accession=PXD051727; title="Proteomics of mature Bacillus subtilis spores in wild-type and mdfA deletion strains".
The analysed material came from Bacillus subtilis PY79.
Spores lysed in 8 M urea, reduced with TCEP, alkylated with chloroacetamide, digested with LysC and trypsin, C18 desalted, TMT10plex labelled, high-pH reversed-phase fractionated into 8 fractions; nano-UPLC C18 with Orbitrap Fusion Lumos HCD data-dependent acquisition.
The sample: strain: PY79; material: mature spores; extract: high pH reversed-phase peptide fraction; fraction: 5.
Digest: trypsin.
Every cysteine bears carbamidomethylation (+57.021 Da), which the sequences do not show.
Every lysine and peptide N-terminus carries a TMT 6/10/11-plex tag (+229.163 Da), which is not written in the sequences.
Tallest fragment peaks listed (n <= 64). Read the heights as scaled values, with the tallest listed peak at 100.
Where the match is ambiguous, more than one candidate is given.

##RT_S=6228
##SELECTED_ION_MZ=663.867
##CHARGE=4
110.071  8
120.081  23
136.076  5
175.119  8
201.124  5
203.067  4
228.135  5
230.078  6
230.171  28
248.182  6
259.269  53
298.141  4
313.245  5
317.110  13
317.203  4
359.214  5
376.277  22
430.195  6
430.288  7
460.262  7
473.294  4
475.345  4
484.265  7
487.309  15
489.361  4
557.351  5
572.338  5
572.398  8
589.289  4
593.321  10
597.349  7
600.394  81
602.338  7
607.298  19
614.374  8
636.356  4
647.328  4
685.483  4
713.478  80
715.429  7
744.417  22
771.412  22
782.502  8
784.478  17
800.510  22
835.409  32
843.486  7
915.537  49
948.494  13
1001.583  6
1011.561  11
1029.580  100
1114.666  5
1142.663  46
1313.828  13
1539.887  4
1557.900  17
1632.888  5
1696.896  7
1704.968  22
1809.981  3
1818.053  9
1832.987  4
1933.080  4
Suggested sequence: ETM(+15.99)LDLFEDKLVFLATHR - confident, 99%
PTMs: oxidation on M3
Molecular formula: C115[13C]8H196N26[15N]2O34S
Monoisotopic mass: 2651.4399 Da
Intensity explained: 32%
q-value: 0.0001
Taxon: Bacillus subtilis
Neutral mass: 2651.439 Da
Stretches of unproven order: E8-D9, A15-H17
Interpreted peaks: 175.119 is y1 +R | 484.265 is y4 +ATH | 597.349 is y5 +L | 744.417 is y6 +F | 843.486 is y7 +V | 1313.828 is y9 +KL | 1557.900 is y11 +ED | 1704.968 is y12 +F | 1818.053 is y13 +L | 1933.080 is y14 +D | 359.214 is b1 +E | 460.262 is b2 +T | 607.298 is b3 +M(+15.99) | 835.409 is b5 +LD | 948.494 is b6 +L | 1696.896 is b10 | 1809.981 is b11 +L | 1539.887 is y11-H2O | 589.289 is b3-H2O | 771.412 is b5-CH4SO | 1632.888 is b10-CH4SO | 602.338 is EDK internal | 110.071 is imm. H | 120.081 is imm. F | 230.171 is whole tag